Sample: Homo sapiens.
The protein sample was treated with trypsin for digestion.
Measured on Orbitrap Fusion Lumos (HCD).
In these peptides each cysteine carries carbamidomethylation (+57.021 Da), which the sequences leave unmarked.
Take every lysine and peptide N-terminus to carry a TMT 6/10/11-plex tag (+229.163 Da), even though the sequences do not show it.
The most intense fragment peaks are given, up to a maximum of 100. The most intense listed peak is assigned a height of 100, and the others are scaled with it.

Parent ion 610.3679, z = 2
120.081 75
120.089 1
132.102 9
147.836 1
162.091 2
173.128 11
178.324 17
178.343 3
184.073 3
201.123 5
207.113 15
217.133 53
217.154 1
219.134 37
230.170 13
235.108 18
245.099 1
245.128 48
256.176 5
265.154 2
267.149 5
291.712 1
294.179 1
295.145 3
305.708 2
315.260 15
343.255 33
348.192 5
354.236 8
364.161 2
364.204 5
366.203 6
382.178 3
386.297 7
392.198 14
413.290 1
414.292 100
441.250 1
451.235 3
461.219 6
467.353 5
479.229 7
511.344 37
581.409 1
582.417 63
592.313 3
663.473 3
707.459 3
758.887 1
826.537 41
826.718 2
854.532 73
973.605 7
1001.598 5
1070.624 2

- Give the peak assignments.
  120.081 = imm(F); 132.102 = y1; 201.123 = y2-H2O; 207.113 = internal FS-CO; 217.133 = internal PF-CO; 219.134 = y2; 230.170 = tag ion; 235.108 = internal FS; 245.128 = internal PF; 267.149 = internal FF-CO; 294.179 = internal PVP; 295.145 = internal FF; 315.260 = a1; 343.255 = b1; 348.192 = y3-H2O; 366.203 = y3; 382.178 = internal FFS; 386.297 = a2; 392.198 = internal PFF; 414.292 = b2; 441.250 = internal PVPF; 479.229 = internal PFFS; 511.344 = b3; 592.313 = y5-H2O; 707.459 = b5; 826.537 = a6; 854.532 = b6; 973.605 = a7; 1001.598 = b7; 1070.624 = b8-H2O

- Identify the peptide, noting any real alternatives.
  LAPVPFFSL
Confidence: 0.99
Runners-up: n/a

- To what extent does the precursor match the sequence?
  Against the calculated m/z of 610.3680, the error is -0.2 ppm.

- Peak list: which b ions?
  b1, b2, b3, b5, b6 and b7.

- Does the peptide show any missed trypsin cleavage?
  No missed cleavages.